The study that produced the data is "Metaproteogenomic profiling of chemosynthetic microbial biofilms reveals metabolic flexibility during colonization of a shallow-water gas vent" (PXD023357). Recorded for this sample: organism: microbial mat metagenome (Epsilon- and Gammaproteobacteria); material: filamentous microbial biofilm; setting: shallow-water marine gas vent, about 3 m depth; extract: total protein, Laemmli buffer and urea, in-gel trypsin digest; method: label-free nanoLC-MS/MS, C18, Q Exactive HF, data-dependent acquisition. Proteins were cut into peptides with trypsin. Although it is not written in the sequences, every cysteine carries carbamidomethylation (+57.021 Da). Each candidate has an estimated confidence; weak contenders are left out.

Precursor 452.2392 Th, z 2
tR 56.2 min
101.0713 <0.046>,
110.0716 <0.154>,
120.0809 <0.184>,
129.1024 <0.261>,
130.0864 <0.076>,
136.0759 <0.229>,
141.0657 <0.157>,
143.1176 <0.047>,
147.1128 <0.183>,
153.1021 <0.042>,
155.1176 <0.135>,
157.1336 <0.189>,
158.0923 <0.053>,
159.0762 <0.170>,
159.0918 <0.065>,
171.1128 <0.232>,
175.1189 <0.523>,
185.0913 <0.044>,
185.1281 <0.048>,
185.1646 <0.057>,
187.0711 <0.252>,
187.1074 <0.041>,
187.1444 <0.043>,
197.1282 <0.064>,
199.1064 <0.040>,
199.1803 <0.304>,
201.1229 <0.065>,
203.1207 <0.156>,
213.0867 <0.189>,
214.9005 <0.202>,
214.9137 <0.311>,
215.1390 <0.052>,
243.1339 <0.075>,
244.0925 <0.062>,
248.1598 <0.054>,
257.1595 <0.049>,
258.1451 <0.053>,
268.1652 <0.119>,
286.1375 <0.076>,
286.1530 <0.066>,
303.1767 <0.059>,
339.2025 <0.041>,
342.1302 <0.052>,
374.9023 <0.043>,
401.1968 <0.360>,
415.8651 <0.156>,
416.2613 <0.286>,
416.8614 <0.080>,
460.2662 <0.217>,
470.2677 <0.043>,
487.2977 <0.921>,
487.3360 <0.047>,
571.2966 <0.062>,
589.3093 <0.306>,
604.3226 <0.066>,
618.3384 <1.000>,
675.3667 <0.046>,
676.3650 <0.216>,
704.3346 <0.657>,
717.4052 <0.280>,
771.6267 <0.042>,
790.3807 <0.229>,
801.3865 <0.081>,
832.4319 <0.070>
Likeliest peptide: ADVMALQR
Estimated confidence: confident, 99%
Modified residues: none; Calculated monoisotopic mass: 902.4644 Da; Precursor mass error: -0.6 ppm; Bond coverage: 7 of 7; Precursor neutral mass: 902.464 Da
Labelled peaks:
101.0713 <0.046> [imm Q],
110.0716 <0.154> [none],
120.0809 <0.184> [none],
129.1024 <0.261> [none],
130.0864 <0.076> [none],
136.0759 <0.229> [none],
141.0657 <0.157> [none],
143.1176 <0.047> [none],
147.1128 <0.183> [none],
153.1021 <0.042> [none],
155.1176 <0.135> [none],
157.1336 <0.189> [none],
158.0923 <0.053> [y1-NH3],
159.0762 <0.170> [a2],
159.0918 <0.065> [none],
171.1128 <0.232> [none],
175.1189 <0.523> [y1],
185.0913 <0.044> [none],
185.1281 <0.048> [none],
185.1646 <0.057> [none],
187.0711 <0.252> [b2],
187.1074 <0.041> [none],
187.1444 <0.043> [none],
197.1282 <0.064> [none],
199.1064 <0.040> [none],
199.1803 <0.304> [none],
201.1229 <0.065> [none],
203.1207 <0.156> [none],
213.0867 <0.189> [none],
214.9005 <0.202> [none],
214.9137 <0.311> [none],
215.1390 <0.052> [none],
243.1339 <0.075> [none],
244.0925 <0.062> [none],
248.1598 <0.054> [none],
257.1595 <0.049> [none],
258.1451 <0.053> [a3],
268.1652 <0.119> [none],
286.1375 <0.076> [b3],
286.1530 <0.066> [y2-NH3],
303.1767 <0.059> [y2],
339.2025 <0.041> [none],
342.1302 <0.052> [none],
374.9023 <0.043> [none],
401.1968 <0.360> [none],
415.8651 <0.156> [none],
416.2613 <0.286> [y3],
416.8614 <0.080> [none],
460.2662 <0.217> [none],
470.2677 <0.043> [y4-NH3],
487.2977 <0.921> [y4],
487.3360 <0.047> [none],
571.2966 <0.062> [none],
589.3093 <0.306> [none],
604.3226 <0.066> [none],
618.3384 <1.000> [y5],
675.3667 <0.046> [none],
676.3650 <0.216> [none],
704.3346 <0.657> [none],
717.4052 <0.280> [y6],
771.6267 <0.042> [none],
790.3807 <0.229> [none],
801.3865 <0.081> [none],
832.4319 <0.070> [y7]